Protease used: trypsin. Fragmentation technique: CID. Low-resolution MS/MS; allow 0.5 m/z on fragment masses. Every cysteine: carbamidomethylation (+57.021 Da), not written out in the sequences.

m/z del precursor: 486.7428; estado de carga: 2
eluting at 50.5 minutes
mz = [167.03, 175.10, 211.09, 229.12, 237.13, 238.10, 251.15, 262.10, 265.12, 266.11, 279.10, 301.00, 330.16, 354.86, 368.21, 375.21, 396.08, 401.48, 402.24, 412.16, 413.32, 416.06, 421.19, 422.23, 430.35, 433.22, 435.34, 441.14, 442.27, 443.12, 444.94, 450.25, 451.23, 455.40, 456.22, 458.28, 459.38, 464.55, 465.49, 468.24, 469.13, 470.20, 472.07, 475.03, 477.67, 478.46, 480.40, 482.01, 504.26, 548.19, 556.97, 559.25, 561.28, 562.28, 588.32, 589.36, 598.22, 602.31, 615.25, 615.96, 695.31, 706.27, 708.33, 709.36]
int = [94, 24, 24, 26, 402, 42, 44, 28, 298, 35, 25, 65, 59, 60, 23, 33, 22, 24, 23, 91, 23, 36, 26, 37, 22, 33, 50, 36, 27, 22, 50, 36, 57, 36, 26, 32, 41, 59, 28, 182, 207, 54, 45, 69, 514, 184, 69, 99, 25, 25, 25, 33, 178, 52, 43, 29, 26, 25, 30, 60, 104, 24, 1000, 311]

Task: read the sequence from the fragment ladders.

The neutral mass calculated from the precursor m/z 486.7428 and charge 2+ is 971.471 Da.

The y series goes from the C-terminus, and its starting value is water plus a proton (19.018):
y1 175.10: +156.08 = R
y2 262.10: +87.00 = S
y3 375.21: +113.11 = L/I
y4 504.26: +129.05 = E
y5 561.28: +57.02 = G
y6 708.33: +147.05 = F
What is left from the last y ion to MH+: 264.15 = possibly T + Y

b series, read from the N-terminus, beginning at a proton (1.007):
b2 265.12: +264.11 = possibly T + Y
b3 412.16: +147.04 = F
b4 469.13: +56.97 = G
b5 598.22: +129.09 = E
What remains between the final b ion and the whole peptide (MH+, less water)? 356.25 = a gap, not read here

The steps fix [264.11]FGELSR, where a mass stands for residues that they leave open. Leu and Ile weigh the same, so both are written L.

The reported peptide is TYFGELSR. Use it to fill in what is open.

264.11 Da is TY, whose residues add up to 264.111.
Peptide mass: 971.471 Da (calculated).

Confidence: secure, 99%
Marked peaks:
- y1, 175.10
- a2, 237.13
- y2, 262.10
- b2, 265.12
- y3, 375.21
- b3, 412.16
- b3 isotope, 413.32
- b4-H2O, 451.23
- b4, 469.13
- b4 isotope, 470.20
- precursor-H2O²⁺, 477.67
- y4, 504.26
- y5, 561.28
- y5 isotope, 562.28
- b5, 598.22
- y6, 708.33
- y6 isotope, 709.36